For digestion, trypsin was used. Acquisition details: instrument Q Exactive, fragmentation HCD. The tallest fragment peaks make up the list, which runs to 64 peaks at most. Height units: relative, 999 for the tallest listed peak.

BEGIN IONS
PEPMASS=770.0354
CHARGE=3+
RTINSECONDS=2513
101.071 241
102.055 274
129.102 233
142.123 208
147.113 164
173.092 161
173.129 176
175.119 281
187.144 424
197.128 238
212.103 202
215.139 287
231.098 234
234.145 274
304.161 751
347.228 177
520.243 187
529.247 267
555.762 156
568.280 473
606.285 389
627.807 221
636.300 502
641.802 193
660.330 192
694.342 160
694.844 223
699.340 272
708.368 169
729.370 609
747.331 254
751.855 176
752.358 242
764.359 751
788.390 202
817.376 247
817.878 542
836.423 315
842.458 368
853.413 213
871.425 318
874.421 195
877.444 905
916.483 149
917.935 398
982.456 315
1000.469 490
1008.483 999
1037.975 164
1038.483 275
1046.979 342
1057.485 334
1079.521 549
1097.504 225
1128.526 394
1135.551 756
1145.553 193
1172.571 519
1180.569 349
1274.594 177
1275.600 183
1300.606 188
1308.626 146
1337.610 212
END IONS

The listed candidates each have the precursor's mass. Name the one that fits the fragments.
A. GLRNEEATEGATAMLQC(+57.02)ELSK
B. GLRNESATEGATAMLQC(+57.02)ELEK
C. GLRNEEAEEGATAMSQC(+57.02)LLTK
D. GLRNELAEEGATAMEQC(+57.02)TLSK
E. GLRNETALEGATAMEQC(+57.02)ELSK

A, i.e. GLRNEEATEGATAMLQC(+57.02)ELSK. The matched b and y ions number 18 for A, 2 for B, 2 for C, 4 for D and 6 for E.

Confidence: confident
Peaks accounted for: 147.113 -> y1 | 234.145 -> y2 | 347.228 -> y3 | 636.300 -> y5 | 764.359 -> y6 | 877.444 -> y7 | 1008.483 -> y8 | 1079.521 -> y9 | 1180.569 -> y10 | 1308.626 -> y12 | 699.340 -> b6 | 871.425 -> b8 | 1000.469 -> b9 | 1057.485 -> b10 | 529.247 -> b10++ | 1128.526 -> b11 | 1300.606 -> b13 | 1037.975 -> b19++ | 129.102 -> y1-H2O | 747.331 -> y6-NH3 | 853.413 -> b8-H2O | 982.456 -> b9-H2O | 520.243 -> b10-H2O++ | 555.762 -> b11-H2O++ | 606.285 -> b12-H2O++ | 641.802 -> b13-H2O++ | 173.092 -> int AT | 231.098 -> int TE | 101.071 -> immonium Q | 102.055 -> immonium E | 1038.483 -> b19++ isotope